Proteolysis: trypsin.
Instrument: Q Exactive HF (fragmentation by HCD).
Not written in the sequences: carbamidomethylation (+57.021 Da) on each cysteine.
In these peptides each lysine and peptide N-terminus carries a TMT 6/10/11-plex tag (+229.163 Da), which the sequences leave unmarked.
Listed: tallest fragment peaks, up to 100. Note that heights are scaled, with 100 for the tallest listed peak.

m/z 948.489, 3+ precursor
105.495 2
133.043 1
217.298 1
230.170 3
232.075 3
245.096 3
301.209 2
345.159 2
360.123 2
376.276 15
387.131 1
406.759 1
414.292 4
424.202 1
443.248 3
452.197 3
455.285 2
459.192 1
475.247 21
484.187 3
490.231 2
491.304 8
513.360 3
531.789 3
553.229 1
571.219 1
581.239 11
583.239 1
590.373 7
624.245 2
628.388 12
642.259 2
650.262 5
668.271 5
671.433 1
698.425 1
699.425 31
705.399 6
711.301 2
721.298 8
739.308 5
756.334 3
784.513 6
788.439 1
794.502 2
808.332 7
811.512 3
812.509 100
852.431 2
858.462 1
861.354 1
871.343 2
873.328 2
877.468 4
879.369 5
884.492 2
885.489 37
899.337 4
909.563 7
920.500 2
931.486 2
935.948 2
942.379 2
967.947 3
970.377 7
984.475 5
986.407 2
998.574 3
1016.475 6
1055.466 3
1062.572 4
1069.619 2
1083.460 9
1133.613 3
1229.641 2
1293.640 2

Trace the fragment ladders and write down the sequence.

Converting the precursor at m/z 948.489 (3+) to neutral mass gives 2842.445 Da.

y-ion ladder, read starting at the C-terminus, from H2O plus a proton (19.018):
y1 376.276: +357.258 = K(+229.16)
y2 491.304: +115.028 = D
y3 590.373: +99.069 = V
y4 705.399: +115.026 = D
y5 852.431: +147.032 = M(+15.99)
y7 1062.572: +210.141 = a gap that could be L/I + P
y8 1133.613: +71.041 = A
y9 1293.640: +160.027 = C(+57.02)
Taking the last y ion from MH+ leaves 1549.81 = a gap that this step does not resolve

b series, read from the N-terminus, beginning at a proton (1.007):
b1 301.209: +300.202 = A with the terminal +229.16
b2 414.292: +113.083 = L/I
b3 513.360: +99.068 = V
b4 628.388: +115.028 = D
b5 699.425: +71.037 = A
b6 812.509: +113.084 = L/I
b7 909.563: +97.054 = P

Between the cleavages of b 909.563 and y 1293.640, by the precursor mass: 641.26 = a gap that this step does not resolve

Result: ALVDALP[641.26 Da]CA[210.141 Da]M(+15.99)DVDK, incomplete where a mass is shown. Mass does not tell L from I, so L stands for either.

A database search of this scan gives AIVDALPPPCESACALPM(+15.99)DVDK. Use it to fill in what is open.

641.26 Da is PPC(+57.02)ESA, whose residues add up to 641.248.
210.141 Da is LP, whose residues add up to 210.137.
Peptide mass: 2842.432 Da (calculated).

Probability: 0.99
Marked peaks:
| m/z | ion |
|---|---|
| 133.043 | imm. C(cam) |
| 230.170 | cleaved tag |
| 232.075 | int. AC |
| 245.096 | int. PM(+15.99) |
| 301.209 | b(1) |
| 345.159 | int. CAL |
| 360.123 | int. PM(+15.99)D |
| 376.276 | y(1) |
| 387.131 | int. PCE |
| 414.292 | b(2) |
| 443.248 | y(6)-CH4SO^2+ |
| 452.197 | int. PPPC |
| 459.192 | int. PM(+15.99)DV |
| 475.247 | y(6)^2+ |
| 484.187 | int. PPCE |
| 491.304 | y(2) |
| 513.360 | b(3) |
| 531.789 | y(7)^2+ |
| 571.219 | int. PPCES |
| 581.239 | int. PPPCE |
| 590.373 | y(3) |
| 628.388 | b(4) |
| 642.259 | int. PPCESA |
| 668.271 | int. PPPCES |
| 671.433 | a(5) |
| 699.425 | b(5) |
| 705.399 | y(4) |
| 784.513 | a(6) |
| 788.439 | y(5)-CH4SO |
| 794.502 | b(6)-H2O |
| 812.509 | b(6) |
| 852.431 | y(5) |
| 885.489 | y(6)-CH4SO |
| 909.563 | b(7) |
| 935.948 | y(15)-CH4SO^2+ |
| 967.947 | y(15)^2+ |
| 984.475 | y(16)-CH4SO^2+ |
| 998.574 | y(7)-CH4SO |
| 1016.475 | y(16)^2+ |
| 1062.572 | y(7) |
| 1133.613 | y(8) |
| 1229.641 | y(9)-CH4SO |
| 1293.640 | y(9) |